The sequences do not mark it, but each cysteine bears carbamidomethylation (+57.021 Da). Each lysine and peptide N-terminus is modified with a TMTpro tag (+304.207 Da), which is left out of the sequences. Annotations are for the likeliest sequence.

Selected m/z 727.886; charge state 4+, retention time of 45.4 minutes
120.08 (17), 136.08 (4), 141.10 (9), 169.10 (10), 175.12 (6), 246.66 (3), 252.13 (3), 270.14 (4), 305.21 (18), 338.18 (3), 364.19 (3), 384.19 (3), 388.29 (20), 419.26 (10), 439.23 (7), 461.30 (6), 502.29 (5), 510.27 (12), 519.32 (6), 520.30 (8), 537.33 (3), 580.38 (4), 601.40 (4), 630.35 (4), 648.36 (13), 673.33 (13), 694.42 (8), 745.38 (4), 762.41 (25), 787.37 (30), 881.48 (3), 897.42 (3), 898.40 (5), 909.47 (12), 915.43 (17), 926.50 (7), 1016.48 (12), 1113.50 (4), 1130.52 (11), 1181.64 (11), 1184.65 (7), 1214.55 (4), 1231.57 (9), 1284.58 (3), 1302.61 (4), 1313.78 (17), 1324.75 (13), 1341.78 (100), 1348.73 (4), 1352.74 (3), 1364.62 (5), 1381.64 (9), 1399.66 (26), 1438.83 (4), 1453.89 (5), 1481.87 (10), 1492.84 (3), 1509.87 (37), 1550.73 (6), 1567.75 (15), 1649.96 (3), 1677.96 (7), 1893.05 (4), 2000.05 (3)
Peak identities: 175.12: y1, 338.18: y2, 439.23: y3, 510.27: y4, 673.33: y5, 787.37: y6, 915.43: y7, 1016.48: y8, 1130.52: y9, 1231.57: y10, 1302.61: y11, 1399.66: y12, 1567.75: y14, 2000.05: y15, 419.26: b1, 520.30: b2, 648.36: b3, 762.41: b4, 909.47: b5, 1341.78: b6, 1438.83: b7, 1509.87: b8, 1677.96: b10, 1893.05: b12, 897.42: y7-H2O, 898.40: y7-NH3, 1113.50: y9-NH3, 1214.55: y10-NH3, 1381.64: y12-H2O, 1550.73: y14-NH3, 502.29: b2-H2O, 630.35: b3-H2O, 745.38: b4-NH3, 1324.75: b6-NH3, 1492.84: b8-NH3, 881.48: a5, 1313.78: a6, 1481.87: a8, 1649.96: a10, 141.10: internal PA-CO, 169.10: internal PA, 252.13: internal PAT-H2O, 270.14: internal PAT, 384.19: internal PATN, 580.38: internal FK, 601.40: internal KPA, 694.42: internal NFK, 120.08: immonium F, 136.08: immonium Y, 305.21: tag ion
Peptide: NTQNFKPAPATNTQNYATYR
Match confidence: 99%
Modified residues: only the fixed ones; Calculated mass: 2907.5124 Da; Backbone bonds with an ion: 19 of 19; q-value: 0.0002; Order not fixed by the main ion series: none

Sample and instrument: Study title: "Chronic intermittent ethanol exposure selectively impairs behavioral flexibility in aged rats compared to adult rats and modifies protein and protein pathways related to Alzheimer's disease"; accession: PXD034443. Material from Rattus norvegicus was analysed. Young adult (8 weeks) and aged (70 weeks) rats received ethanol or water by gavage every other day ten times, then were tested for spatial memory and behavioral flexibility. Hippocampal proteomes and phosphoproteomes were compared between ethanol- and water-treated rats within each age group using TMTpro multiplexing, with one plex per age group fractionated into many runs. Sample conditions: material: hippocampus; time: aged (70 weeks old at start); tmt mix: ethanol gavage and water gavage rats; fraction: 11. Digestion: trypsin. Acquisition instrument: Q Exactive HF.